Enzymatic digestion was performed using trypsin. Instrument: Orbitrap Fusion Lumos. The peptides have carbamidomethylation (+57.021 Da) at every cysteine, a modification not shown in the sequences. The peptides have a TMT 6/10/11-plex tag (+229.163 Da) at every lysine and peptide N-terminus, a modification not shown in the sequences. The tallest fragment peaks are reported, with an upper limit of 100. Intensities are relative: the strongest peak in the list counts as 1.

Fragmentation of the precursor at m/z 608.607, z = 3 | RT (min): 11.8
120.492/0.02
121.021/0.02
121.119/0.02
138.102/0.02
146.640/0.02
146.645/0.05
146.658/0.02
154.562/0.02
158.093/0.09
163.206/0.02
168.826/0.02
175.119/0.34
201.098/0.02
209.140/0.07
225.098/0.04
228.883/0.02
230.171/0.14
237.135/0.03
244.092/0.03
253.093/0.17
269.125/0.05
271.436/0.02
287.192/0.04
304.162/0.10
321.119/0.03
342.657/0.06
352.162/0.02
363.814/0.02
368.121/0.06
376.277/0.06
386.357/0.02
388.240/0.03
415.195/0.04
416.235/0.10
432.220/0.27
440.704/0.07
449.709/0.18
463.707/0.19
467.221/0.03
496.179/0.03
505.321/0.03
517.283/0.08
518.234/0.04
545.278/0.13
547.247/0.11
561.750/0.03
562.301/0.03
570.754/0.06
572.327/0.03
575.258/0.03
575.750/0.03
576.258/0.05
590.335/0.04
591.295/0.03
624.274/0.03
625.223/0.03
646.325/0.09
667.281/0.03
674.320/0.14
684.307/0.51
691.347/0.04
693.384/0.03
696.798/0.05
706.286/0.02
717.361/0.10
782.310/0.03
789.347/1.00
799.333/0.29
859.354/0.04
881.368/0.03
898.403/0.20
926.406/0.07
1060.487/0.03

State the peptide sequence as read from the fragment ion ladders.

Precursor m/z 608.607 at 3+ works out to 1822.799 Da neutral mass.

y ions, from the C-terminus, starting at water plus a proton (19.018):
y1 175.119: +156.101 = R
y2 304.162: +129.043 = E
y3 432.220: +128.058 = Q
y4 547.247: +115.027 = D
y5 684.307: +137.060 = H
y6 799.333: +115.026 = D
y7 898.403: +99.070 = V
From the last y ion to the whole peptide (MH+): 925.40 = an unassigned stretch

Series: b; read from: N-terminus; start: a proton (1.007):
b1 287.192: +286.185 = G with the terminal +229.16
b2 416.235: +129.043 = E
b3 545.278: +129.043 = E
b4 674.320: +129.042 = E
b5 789.347: +115.027 = D
b6 926.406: +137.059 = H

The matching peptide is GEEEDHVDHDQER; 1822.792 Da is its calculated mass.

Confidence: 0.99
Ions assigned: y1-NH3 = 158.093 | y1 = 175.119 | internal-HV-CO = 209.140 | internal-DH-CO = 225.098 | tag ion = 230.171 | internal-HV = 237.135 | internal-DQ = 244.092 | internal-DH = 253.093 | b1 = 287.192 | y2 = 304.162 | y5^2+ = 342.657 | internal-DHV = 352.162 | internal-DHD = 368.121 | a2 = 388.240 | y3-NH3 = 415.195 | b2 = 416.235 | y3 = 432.220 | y7-H2O^2+ = 440.704 | y7^2+ = 449.709 | b6^2+ = 463.707 | internal-DHDQ = 496.179 | a3 = 517.283 | y8^2+ = 518.234 | b3 = 545.278 | y4 = 547.247 | b8-H2O^2+ = 561.750 | b8^2+ = 570.754 | y9^2+ = 575.750 | a4 = 646.325 | y5-NH3 = 667.281 | b4 = 674.320 | y5 = 684.307 | b10^2+ = 696.798 | y6-NH3 = 782.310 | b5 = 789.347 | y6 = 799.333 | y7-NH3 = 881.368 | y7 = 898.403 | b6 = 926.406